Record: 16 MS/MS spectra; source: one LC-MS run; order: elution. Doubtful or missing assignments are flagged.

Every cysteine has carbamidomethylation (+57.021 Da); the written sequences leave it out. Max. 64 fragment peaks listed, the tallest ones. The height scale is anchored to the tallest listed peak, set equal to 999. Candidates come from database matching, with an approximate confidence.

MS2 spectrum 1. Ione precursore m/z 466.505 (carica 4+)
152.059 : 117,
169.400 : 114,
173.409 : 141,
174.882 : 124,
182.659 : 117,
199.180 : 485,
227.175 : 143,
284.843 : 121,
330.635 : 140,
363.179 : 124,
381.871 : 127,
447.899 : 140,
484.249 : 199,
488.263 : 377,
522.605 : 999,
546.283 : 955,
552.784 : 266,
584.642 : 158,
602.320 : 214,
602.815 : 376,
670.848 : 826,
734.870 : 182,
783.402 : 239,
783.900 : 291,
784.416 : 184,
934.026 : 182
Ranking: {"LLAPQHVEPSRPPHER": "fairly confident"}
PTMs: none; Cleavages seen: 7 of 15; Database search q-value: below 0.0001; Source protein: Putative periplasmic esterase (FEAC_06290, A0A0D8FWN2); Location: 93-108; Protein's organism: Ferrimicrobium acidiphilum; Neutral mass: 1861.991 Da
Peak annotations:
199.18	a2
227.18	b2
363.18	PQH internal
488.26	y8^2
522.61	y13^3
546.28	y14^3
552.78	y9^2
602.32	y10^2
670.85	y11^2
734.87	y12^2
783.40	y13^2
783.90	y13^2+i

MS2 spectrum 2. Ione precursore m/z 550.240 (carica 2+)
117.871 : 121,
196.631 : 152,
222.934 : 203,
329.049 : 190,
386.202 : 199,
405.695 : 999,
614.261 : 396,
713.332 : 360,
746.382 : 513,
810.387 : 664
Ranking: {"SSDPVEM[+15.9949]YR": "fairly confident"}
PTMs: oxidation on M7; Cleavages seen: 3 of 8; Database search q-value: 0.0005; Source protein: Glutamyl-tRNA(Gln) amidotransferase subunit A (gatA1, A0A0D8FW34); Location: 415-423; Protein's organism: Ferrimicrobium acidiphilum; Neutral mass: 1098.465 Da
Peak annotations:
405.70	y6^2
614.26	y4
713.33	y5
746.38	y6-CH4SO
810.39	y6

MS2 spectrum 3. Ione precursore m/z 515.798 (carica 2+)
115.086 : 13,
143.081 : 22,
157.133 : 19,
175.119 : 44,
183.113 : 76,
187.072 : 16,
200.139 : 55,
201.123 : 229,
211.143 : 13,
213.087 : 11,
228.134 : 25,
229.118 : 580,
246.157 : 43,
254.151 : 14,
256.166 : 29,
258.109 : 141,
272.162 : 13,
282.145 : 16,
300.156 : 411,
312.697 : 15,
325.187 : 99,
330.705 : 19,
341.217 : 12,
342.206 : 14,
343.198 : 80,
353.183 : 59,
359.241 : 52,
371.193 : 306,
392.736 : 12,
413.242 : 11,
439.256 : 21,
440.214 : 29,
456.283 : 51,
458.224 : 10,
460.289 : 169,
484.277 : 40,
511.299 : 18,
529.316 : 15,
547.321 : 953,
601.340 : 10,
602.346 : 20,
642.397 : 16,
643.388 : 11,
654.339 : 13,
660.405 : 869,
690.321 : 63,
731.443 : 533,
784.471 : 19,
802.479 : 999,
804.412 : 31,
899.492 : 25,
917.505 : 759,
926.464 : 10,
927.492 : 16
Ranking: {"IDAALSTIAR": "confident"}
PTMs: none; Cleavages seen: 9 of 9; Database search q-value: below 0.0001; Source protein: Phosphoglycerate kinase (pgk, A0A0D8FUS2); Location: 46-55; Protein's organism: Ferrimicrobium acidiphilum; Neutral mass: 1029.581 Da
Peak annotations:
115.09	AA-CO internal
143.08	AA internal
175.12	y1
187.07	DA internal
201.12	a2
229.12	b2
246.16	y2
256.17	AAL internal
258.11	DAA internal
272.16	a3
282.15	b3-H2O
300.16	b3
330.71	y6^2
343.20	a4
353.18	b4-H2O
359.24	y3
371.19	b4
392.74	y8-H2O^2
456.28	a5
460.29	y4
484.28	b5
529.32	y5-H2O
547.32	y5
642.40	y6-H2O
660.41	y6
731.44	y7
784.47	y8-H2O
802.48	y8
899.49	y9-H2O
917.51	y9

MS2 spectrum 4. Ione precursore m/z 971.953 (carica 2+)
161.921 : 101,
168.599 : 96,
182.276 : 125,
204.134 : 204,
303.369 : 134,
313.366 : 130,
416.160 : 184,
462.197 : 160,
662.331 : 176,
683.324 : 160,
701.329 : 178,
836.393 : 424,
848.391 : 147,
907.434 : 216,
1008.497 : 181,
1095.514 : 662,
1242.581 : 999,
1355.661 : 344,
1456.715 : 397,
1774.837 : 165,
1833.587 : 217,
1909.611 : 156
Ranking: {"APSCATLFSTASSGNMGVGK": "confident"}
PTMs: only the fixed ones; Cleavages seen: 10 of 19; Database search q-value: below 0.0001; Neutral mass: 1941.891 Da
Peak annotations:
204.13	y2
416.16	b4
662.33	y7
683.32	b7-H2O
701.33	b7
836.39	y9
848.39	b8
907.43	y10
1095.51	y12
1242.58	y13
1355.66	y14
1456.72	y15
1774.84	y18

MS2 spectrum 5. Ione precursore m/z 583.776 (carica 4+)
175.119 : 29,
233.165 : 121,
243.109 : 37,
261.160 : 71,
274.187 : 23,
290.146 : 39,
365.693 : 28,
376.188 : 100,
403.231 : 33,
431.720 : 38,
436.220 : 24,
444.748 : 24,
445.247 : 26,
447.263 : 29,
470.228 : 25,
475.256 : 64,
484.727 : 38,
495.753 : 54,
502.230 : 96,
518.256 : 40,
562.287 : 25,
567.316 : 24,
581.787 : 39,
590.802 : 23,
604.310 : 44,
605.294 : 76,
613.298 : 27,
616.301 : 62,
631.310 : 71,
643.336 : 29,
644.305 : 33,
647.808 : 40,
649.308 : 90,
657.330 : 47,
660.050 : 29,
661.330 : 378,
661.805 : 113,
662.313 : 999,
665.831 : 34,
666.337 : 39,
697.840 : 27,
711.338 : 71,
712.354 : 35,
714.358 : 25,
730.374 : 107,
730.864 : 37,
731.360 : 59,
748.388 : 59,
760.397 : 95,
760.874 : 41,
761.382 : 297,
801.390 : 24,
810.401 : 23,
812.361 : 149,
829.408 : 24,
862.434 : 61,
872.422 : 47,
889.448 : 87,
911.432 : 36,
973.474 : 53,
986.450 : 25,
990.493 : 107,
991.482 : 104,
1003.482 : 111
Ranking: {"HLGYPAHTLGDCVVYFPDDR": "fairly confident"}
PTMs: only the fixed ones; Cleavages seen: 7 of 19; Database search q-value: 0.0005; Source protein: Hydroxyacylglutathione hydrolase (gloB3, A0A0D8FSA8); Location: 138-157; Protein's organism: Ferrimicrobium acidiphilum; Neutral mass: 2331.075 Da
Peak annotations:
175.12	y1
290.15	y2
502.23	y4
581.79	b11^2
661.81	b12^2
711.34	b13^2
760.87	b14^2
812.36	y6
911.43	y7
Apparently also in the isolation window: IFDVSSVNQVGSDQVR, 3+, precursor 583.96. Ions: b2 261.16, y2 274.19, b3 376.19, b4 475.26, b5 562.29, y5 604.31, y6 661.33, b7 748.39, y7 760.40, b8 862.43, b9 990.49

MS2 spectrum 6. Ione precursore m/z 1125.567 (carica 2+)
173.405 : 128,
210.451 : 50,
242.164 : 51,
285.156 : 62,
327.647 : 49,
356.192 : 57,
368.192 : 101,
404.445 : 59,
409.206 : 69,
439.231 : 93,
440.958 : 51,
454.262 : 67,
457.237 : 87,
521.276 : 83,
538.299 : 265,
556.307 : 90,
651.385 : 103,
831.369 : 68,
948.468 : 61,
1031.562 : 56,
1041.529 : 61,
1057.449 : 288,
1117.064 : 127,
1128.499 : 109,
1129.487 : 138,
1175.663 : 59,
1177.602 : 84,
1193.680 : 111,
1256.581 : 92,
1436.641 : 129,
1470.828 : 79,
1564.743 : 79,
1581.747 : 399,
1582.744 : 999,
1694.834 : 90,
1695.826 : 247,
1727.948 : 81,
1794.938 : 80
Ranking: {"AVNATVLPLDKAPEGYSDFDK": "fairly confident"}
PTMs: none; Cleavages seen: 9 of 20; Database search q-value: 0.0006; Source protein: Glutathione-independent formaldehyde dehydrogenase (fdhA, A0A0D8FW21); Location: 369-389; Protein's organism: Ferrimicrobium acidiphilum; Neutral mass: 2249.119 Da
Peak annotations:
285.16	b3
356.19	b4
409.21	y3
439.23	b5-H2O
454.26	PLDK internal
457.24	b5
538.30	b6-H2O
556.31	b6
651.39	b7-H2O
1057.45	y9
1117.06	prec-NH3^2
1128.50	y10
1175.66	b12-H2O
1193.68	b12
1256.58	y11
1564.74	y14-NH3
1581.75	y14
1694.83	y15

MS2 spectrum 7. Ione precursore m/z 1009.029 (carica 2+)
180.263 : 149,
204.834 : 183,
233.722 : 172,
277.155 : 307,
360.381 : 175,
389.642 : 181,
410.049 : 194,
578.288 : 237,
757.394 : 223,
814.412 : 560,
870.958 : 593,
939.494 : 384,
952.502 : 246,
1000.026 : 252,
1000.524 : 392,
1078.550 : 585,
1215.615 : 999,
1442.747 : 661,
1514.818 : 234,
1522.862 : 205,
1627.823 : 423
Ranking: {"LYINAGGIHGSGLSVTSGWK": "fairly confident"}
PTMs: none; Cleavages seen: 8 of 19; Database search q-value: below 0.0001; Neutral mass: 2016.043 Da
Peak annotations:
277.16	b2
578.29	y5
757.39	y16^2
814.41	b17^2
870.96	y18^2
939.49	b9
952.50	y19^2
1000.03	prec-H2O^2
1000.52	prec-NH3^2
1078.55	y11
1215.62	y12
1442.75	y15
1627.82	b17

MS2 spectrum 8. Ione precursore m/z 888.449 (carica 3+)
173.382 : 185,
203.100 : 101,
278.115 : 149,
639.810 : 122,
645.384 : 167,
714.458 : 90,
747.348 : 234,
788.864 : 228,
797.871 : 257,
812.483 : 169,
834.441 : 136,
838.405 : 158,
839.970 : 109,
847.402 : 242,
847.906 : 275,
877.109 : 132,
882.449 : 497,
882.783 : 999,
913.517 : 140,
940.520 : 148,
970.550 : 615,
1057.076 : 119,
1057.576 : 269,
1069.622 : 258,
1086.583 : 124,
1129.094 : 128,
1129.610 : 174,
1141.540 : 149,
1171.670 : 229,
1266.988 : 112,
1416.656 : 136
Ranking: {"YNESGPHSLGVHSQTVGTGPAWILR": "fairly confident"}
PTMs: none; Cleavages seen: 11 of 24; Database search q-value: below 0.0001; Source protein: Putative lipoprotein YerB (yerB, A0A0D8FX20); Location: 300-324; Protein's organism: Ferrimicrobium acidiphilum; Neutral mass: 2662.325 Da
Peak annotations:
278.12	b2
639.81	b12^2
747.35	b14^2
788.86	b15-H2O^2
797.87	b15^2
812.48	y7
838.41	b16-H2O^2
839.97	y16^2
847.40	b16^2
847.91	b16^2+i
882.45	prec-H2O^3
882.78	prec-NH3^3
913.52	y8
970.55	y9
1057.08	y20^2
1057.58	y20^2+i
1069.62	y10
1129.09	y22^2
1141.54	b11

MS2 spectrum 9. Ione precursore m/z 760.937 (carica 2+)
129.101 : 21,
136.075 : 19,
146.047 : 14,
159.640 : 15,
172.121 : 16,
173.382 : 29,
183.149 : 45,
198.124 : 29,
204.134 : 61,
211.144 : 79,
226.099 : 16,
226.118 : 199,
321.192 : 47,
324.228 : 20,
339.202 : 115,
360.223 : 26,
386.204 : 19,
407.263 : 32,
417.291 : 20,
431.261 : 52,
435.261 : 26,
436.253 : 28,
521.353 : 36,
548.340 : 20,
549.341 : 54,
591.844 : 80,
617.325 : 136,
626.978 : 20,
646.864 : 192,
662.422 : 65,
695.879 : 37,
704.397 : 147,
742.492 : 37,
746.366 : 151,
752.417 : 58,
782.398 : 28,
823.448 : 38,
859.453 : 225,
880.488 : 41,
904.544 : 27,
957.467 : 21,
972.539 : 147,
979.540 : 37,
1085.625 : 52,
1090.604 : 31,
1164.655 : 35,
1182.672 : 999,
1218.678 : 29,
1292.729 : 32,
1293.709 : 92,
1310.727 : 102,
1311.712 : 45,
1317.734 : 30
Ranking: {"LPQPLLLEGEAGVGK": "confident"}
PTMs: none; Cleavages seen: 12 of 14; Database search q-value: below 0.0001; Source protein: AAA domain (Dynein-like subfamily) (FEAC_10670, A0A0D8FXY4); Location: 39-53; Protein's organism: Ferrimicrobium acidiphilum; Neutral mass: 1519.859 Da
Peak annotations:
129.10	y1-H2O
183.15	a2
198.12	PQ-CO internal
204.13	y2
211.14	b2
226.12	PQ internal
321.19	b3-H2O
324.23	PLL internal
339.20	b3
360.22	y4
431.26	y5
436.25	b4
549.34	b5
591.84	y12^2
617.33	y7
646.86	y13-H2O^2
662.42	b6
695.88	y14-NH3^2
704.40	y14^2
746.37	y8
752.42	prec-NH3^2
859.45	y9
904.54	b8
972.54	y10
1085.63	y11
1090.60	b10
1164.66	y12-H2O
1182.67	y12
1218.68	b12
1292.73	y13-H2O
1293.71	y13-NH3
1310.73	y13
1317.73	b13

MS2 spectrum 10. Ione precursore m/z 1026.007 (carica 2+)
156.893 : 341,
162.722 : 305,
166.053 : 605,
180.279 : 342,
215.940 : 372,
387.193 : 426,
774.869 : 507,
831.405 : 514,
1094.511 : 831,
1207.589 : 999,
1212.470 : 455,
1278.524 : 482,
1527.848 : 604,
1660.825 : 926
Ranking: {"SGVFPADAVLYSQEVTPDR": "tentative"}
Neutral mass: 2049.999 Da
Peak annotations:
387.19	y3
1094.51	y9
1207.59	b12
1660.83	y15

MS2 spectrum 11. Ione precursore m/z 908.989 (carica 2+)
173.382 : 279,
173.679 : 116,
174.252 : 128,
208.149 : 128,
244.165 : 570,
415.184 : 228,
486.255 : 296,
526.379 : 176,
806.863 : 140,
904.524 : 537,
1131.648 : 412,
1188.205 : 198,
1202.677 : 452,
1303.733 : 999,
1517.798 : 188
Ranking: {"IGEDVTANIYVVDAIPK": "fairly confident"}
PTMs: none; Cleavages seen: 7 of 16; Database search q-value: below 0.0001; Source protein: DNA ligase (ligA, A0A0D8FYL9); Location: 136-152; Protein's organism: Ferrimicrobium acidiphilum; Neutral mass: 1815.963 Da
Peak annotations:
244.17	y2
415.18	b4
904.52	y8
1131.65	y10
1202.68	y11
1303.73	y12
1517.80	y14

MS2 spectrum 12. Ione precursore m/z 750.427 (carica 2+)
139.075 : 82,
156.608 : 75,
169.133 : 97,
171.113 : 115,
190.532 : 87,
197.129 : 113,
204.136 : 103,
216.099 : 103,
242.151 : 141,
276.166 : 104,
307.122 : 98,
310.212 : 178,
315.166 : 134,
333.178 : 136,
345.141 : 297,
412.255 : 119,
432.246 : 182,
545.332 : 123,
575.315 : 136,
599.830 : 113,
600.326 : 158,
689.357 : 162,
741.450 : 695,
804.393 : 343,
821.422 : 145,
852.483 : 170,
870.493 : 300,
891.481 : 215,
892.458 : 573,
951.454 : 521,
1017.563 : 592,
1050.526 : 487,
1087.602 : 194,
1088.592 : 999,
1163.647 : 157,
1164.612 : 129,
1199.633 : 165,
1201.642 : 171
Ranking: {"LGIQAFEPVLVEGK": "confident"}
PTMs: none; Cleavages seen: 9 of 13; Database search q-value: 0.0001; Source protein: DNA-directed RNA polymerase subunit beta' (rpoC, A0A0D8FX28); Location: 526-539; Protein's organism: Ferrimicrobium acidiphilum; Neutral mass: 1498.839 Da
Peak annotations:
169.13	PV-CO internal
171.11	b2
197.13	PV internal
204.14	y2
242.15	IQ internal
310.21	PVL internal
315.17	y3-H2O
333.18	y3
412.26	b4
432.25	y4
545.33	y5
599.83	y11-H2O^2
600.33	y11-NH3^2
741.45	y7
852.48	y8-H2O
870.49	y8
1017.56	y9
1088.59	y10
1199.63	y11-NH3

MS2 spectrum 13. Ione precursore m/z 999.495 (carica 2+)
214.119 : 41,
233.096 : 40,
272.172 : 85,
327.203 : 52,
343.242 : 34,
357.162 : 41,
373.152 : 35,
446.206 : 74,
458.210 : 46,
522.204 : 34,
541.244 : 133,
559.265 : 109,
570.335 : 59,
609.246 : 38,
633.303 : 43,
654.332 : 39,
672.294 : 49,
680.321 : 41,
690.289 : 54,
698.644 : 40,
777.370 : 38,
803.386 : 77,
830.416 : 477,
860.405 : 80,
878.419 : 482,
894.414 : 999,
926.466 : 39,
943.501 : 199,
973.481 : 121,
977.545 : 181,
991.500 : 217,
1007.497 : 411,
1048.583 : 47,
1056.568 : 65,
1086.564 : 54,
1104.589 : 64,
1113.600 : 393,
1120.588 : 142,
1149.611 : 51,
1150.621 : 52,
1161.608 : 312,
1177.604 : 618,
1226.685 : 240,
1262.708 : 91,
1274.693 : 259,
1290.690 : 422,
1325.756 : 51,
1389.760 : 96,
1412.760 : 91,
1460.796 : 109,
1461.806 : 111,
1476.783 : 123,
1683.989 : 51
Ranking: {"TMTGMSVLGLLPTGGYM[+15.9949]PR": "confident"}
PTMs: oxidation on M17; Cleavages seen: 9 of 18; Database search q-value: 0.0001; Source protein: Glutathione import ATP-binding protein GsiA (gsiA2, A0A0D8FYC1); Location: 47-65; Protein's organism: Ferrimicrobium acidiphilum; Neutral mass: 1996.975 Da
Peak annotations:
233.10	b2
272.17	y2
373.15	b4-H2O
522.20	b5
609.25	b6
690.29	b7-H2O
803.39	b8-H2O
830.42	y8-CH4SO
860.41	b9-H2O
878.42	b9
894.41	y8
943.50	y9-CH4SO
973.48	b10-H2O
991.50	b10
1007.50	y9
1086.56	b11-H2O
1104.59	b11
1113.60	y11-CH4SO
1120.59	y10
1177.60	y11
1226.69	y12-CH4SO
1290.69	y12
1325.76	y13-CH4SO
1389.76	y13
1476.78	y14

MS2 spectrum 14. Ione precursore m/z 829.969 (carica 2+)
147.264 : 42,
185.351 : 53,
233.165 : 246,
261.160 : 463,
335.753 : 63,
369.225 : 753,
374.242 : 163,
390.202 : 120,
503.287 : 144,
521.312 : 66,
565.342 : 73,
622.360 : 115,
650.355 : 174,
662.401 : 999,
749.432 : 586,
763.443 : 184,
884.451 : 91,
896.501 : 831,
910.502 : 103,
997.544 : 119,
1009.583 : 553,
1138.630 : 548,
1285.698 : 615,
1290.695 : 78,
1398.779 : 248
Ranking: {"FLLFELFSPPVPPR": "confident"}
PTMs: none; Cleavages seen: 9 of 13; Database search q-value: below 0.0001; Source protein: Nucleotidyl transferase AbiEii toxin, Type IV TA system (FEAC_07680, A0A0D8FWN1); Location: 166-179; Protein's organism: Ferrimicrobium acidiphilum; Neutral mass: 1657.923 Da
Peak annotations:
233.17	a2
261.16	b2
369.23	y3
374.24	b3
390.20	LFE internal
503.29	LLFE internal
521.31	b4
565.34	y5
622.36	a5
650.36	b5
662.40	y6
749.43	y7
763.44	b6
896.50	y8
910.50	b7
997.54	b8
1009.58	y9
1138.63	y10
1285.70	y11
1290.70	b11
1398.78	y12

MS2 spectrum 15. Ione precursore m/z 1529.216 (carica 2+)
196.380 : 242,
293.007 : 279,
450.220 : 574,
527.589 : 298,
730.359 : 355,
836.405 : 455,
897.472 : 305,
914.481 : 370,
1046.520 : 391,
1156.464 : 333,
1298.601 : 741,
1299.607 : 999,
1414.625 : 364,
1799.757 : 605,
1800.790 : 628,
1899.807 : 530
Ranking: {"DLISSVDALMLTGGGDVDPAMYGETVSSEK": "tentative"}
Neutral mass: 3056.417 Da
Peak annotations:
450.22	y4
730.36	b7
836.41	y8
914.48	b9
1298.60	y12
1299.61	y12+i
1899.81	y19

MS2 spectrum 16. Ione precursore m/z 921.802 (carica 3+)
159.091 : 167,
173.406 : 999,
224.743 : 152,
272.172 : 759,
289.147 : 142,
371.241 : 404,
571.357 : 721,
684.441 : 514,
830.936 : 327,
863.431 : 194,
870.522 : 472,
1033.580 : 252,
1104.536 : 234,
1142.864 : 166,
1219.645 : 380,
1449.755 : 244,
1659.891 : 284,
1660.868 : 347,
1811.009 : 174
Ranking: {"SSVTAGVMELEPLTEGEYWLSLVPR": "fairly confident"}
PTMs: none; Cleavages seen: 9 of 24; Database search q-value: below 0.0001; Source protein: NADH-quinone oxidoreductase (nqo3, A0A0D8FYQ4); Location: 723-747; Protein's organism: Ferrimicrobium acidiphilum; Neutral mass: 2762.384 Da
Peak annotations:
159.09	imm. W
272.17	y2
371.24	y3
571.36	y5
684.44	y6
870.52	y7
1033.58	y8
1104.54	b11
1219.65	y10
1449.76	y12
1659.89	y14

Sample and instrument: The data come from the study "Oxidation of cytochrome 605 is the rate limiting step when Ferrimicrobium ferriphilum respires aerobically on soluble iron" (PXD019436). Origin (species): Ferrimicrobium acidiphilum DSM 19497. Recorded for this sample: strain: DSM 19497; material: cells. Protein cleavage by trypsin. Data were collected with HCD fragmentation on Orbitrap Fusion.